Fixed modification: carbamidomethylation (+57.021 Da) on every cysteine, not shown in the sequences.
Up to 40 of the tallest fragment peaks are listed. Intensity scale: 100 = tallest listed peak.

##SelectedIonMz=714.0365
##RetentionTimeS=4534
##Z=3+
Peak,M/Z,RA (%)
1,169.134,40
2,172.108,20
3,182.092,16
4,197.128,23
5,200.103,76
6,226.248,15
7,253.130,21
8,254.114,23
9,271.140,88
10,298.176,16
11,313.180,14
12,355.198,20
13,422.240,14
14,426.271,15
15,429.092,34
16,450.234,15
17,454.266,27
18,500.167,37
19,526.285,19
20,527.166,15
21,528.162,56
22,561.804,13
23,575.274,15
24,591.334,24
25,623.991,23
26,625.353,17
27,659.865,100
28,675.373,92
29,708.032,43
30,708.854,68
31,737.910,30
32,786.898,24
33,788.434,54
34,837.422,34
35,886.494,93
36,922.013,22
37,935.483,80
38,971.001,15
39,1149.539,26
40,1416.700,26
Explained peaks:
1149.539  y9
575.274  y9++
1416.700  y12 +PVA
708.854  y12++
786.898  y14++ +GV
837.422  y15++ +T
935.483  y17++ +PV
623.991  y17+++
971.001  y18++ +A
200.103  b2 +QA
271.140  b3 +A
625.353  y5-H3PO4
313.180  y5-H3PO4++
526.285  y9-H3PO4++
561.804  y10-H3PO4++
659.865  y12-H3PO4++
737.910  y14-H3PO4++
788.434  y15-H3PO4++
886.494  y17-H3PO4++
922.013  y18-H3PO4++
182.092  b2-H2O
253.130  b3-H2O
254.114  b3-NH3
450.234  b5-NH3
172.108  a2
708.032  parent-H2O+++
169.134  internal PV-CO
197.128  internal PV
298.176  internal PVT
355.198  internal PVTG
454.266  internal PVTGV
Potential peptides:
1) QAAPVTGVPVAPTLDQRPS[+79.9663]R - 90%
Chemical formula: C89H151N28O31P
Mass error: +1.8 ppm
Measured neutral mass: 2139.088 Da

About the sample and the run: The specimen is from Arabidopsis thaliana. Digested with trypsin. The measurements used Q Exactive as the mass spectrometer and HCD for fragmentation.